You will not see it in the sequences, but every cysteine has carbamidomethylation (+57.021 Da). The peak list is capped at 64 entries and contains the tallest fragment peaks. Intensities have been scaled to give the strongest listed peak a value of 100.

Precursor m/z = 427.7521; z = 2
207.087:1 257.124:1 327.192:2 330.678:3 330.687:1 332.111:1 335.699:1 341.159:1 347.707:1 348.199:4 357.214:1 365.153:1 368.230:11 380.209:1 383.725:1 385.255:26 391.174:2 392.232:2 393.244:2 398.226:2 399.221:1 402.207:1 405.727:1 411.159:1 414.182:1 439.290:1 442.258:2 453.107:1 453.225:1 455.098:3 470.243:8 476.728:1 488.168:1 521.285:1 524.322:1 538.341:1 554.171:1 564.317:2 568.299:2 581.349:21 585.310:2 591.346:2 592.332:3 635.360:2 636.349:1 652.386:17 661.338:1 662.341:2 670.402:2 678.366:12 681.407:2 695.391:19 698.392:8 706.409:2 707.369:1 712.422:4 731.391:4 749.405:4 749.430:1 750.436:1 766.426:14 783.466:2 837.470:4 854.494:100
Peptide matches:
  AANGRPLR: 0.99
Modified residues: none
Formula: C35H63N15O10
Intensity explained: 65%
Backbone bonds with an ion: 4 of 7
Observed mass: 853.490 Da
Stretches of unproven order: G4-R5, P6-R8
Annotation: 257.124 b3+, 348.199 y6-NH3++, 368.230 y3-NH3+, 383.725 y7-NH3++, 385.255 y3+, 392.232 y7++, 453.225 b5-NH3+, 470.243 b5+, 524.322 y4-NH3+, 581.349 y5-NH3+, 695.391 y6-NH3+, 712.422 y6+, 766.426 y7-NH3+, 783.466 y7+, 854.494 p+

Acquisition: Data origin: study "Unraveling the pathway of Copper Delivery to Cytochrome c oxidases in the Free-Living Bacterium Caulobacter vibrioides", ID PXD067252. Species sampled: Caulobacter vibrioides NA1000. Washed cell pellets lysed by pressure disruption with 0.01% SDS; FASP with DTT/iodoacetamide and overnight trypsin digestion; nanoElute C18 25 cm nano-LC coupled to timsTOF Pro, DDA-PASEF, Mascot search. Recorded for this sample: strain: NA1000; material: whole cells. Proteolysis: trypsin. Instrument of acquisition: timsTOF Pro.